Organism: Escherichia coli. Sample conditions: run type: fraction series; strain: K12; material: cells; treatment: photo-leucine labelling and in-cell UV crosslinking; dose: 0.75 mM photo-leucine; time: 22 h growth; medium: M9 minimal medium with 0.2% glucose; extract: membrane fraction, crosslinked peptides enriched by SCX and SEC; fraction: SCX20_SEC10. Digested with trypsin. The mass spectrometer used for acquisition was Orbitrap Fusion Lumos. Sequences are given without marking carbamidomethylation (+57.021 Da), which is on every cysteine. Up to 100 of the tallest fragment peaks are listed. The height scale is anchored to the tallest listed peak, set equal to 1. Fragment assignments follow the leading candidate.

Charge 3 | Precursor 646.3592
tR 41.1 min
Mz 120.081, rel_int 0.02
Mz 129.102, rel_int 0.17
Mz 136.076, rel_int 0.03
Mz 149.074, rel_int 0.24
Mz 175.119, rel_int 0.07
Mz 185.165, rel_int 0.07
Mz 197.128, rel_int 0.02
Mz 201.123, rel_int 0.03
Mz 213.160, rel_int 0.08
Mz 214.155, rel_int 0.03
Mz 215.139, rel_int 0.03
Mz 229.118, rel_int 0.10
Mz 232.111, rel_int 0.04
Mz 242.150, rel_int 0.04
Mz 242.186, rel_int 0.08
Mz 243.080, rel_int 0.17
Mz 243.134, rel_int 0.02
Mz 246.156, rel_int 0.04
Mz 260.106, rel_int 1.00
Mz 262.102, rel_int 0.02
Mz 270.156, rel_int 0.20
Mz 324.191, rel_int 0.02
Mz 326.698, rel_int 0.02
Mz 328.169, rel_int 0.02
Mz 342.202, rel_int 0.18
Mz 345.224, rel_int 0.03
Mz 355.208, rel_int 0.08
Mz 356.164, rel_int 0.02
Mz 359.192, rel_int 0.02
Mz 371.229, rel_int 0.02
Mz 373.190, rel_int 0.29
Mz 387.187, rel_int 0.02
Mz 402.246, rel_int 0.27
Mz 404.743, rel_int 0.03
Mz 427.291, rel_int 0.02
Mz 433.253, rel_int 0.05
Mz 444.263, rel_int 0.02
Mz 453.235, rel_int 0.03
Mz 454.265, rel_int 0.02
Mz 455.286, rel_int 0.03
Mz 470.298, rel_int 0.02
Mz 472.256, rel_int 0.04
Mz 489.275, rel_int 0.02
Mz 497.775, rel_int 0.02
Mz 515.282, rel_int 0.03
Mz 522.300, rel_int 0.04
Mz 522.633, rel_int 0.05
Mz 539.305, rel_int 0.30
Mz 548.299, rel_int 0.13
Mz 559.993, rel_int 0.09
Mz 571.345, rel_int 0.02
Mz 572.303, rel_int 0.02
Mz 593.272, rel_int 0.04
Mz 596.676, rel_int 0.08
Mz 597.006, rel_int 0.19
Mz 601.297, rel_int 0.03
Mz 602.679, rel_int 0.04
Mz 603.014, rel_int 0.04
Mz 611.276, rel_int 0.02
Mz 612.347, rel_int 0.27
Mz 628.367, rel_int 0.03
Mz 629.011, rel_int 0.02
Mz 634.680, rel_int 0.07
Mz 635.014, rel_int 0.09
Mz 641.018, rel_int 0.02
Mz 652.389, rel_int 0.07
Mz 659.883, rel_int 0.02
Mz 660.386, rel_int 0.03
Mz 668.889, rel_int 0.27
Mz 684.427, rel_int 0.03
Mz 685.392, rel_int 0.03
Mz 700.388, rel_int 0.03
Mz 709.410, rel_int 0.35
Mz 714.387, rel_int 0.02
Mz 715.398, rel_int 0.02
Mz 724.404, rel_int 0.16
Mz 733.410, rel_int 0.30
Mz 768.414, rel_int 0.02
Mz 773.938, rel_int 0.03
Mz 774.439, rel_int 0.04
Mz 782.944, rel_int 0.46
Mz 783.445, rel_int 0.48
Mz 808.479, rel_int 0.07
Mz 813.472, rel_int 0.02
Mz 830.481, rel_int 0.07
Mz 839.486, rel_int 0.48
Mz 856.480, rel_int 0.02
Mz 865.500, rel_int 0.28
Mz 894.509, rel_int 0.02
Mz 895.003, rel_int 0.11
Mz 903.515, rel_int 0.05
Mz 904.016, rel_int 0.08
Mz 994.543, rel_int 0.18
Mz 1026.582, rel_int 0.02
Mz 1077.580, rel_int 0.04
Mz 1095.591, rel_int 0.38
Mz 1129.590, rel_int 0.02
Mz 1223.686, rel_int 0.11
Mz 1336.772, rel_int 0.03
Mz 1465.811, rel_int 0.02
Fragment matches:
175.119 y(1) +R
246.156 y(2) +A
345.224 y(3) +V
402.246 y(4) +G
539.305 y(5) +H
270.156 y(5)^2
652.389 y(6) +L
326.698 y(6)^2
709.410 y(7) +G
355.208 y(7)^2
808.479 y(8) +V
404.743 y(8)^2
865.500 y(9) +G
433.253 y(9)^2
994.543 y(10) +E
497.775 y(10)^2
1095.591 y(11) +T
548.299 y(11)^2
1223.686 y(12) +K
612.347 y(12)^2
1336.772 y(13) +L
668.889 y(13)^2
1465.811 y(14) +E
733.410 y(14)^2
782.944 y(15)^2 +V
522.300 y(15)^3
839.486 y(16)^2 +I
559.993 y(16)^3
903.515 y(17)^2 +Q
602.679 y(17)^3
260.106 b(2) +MQ
373.190 b(3) +I
472.256 b(4) +V
601.297 b(5) +E
714.387 b(6) +L
1129.590 b(10)
768.414 b(14)^2
1077.580 y(11)-H2O
659.883 y(13)-H2O^2
724.404 y(14)-H2O^2
773.938 y(15)-H2O^2
830.481 y(16)-H2O^2
894.509 y(17)-H2O^2
895.003 y(17)-NH3^2
243.080 b(2)-NH3
356.164 b(3)-NH3
232.111 a(2)
444.263 a(4)
185.165 internal IV-CO
201.123 internal VE-CO
213.160 internal IV
214.155 internal QI-CO
215.139 internal EL-CO
229.118 internal VE
242.150 internal QI
242.186 internal LK
243.134 internal EL
324.191 internal IVE-H2O
342.202 internal IVE
359.192 internal KTE
371.229 internal ELK
387.187 internal TEGV
455.286 internal IVEL
470.298 internal VELK
522.633 y(15)^3 13C
603.014 y(17)^3 13C
660.386 y(13)-H2O^2 13C
774.439 y(15)-H2O^2 13C
783.445 y(15)^2 13C
904.016 y(17)^2 13C
Assignment: MQIVELKTEGVGLHGVAR (very strong)
Modifications: none; Chemical formula: C84H145N25O25S; Precursor error: -0.3 ppm; Explained intensity: 86%; Bonds covered: 17 of 17; Neutral mass: 1936.056 Da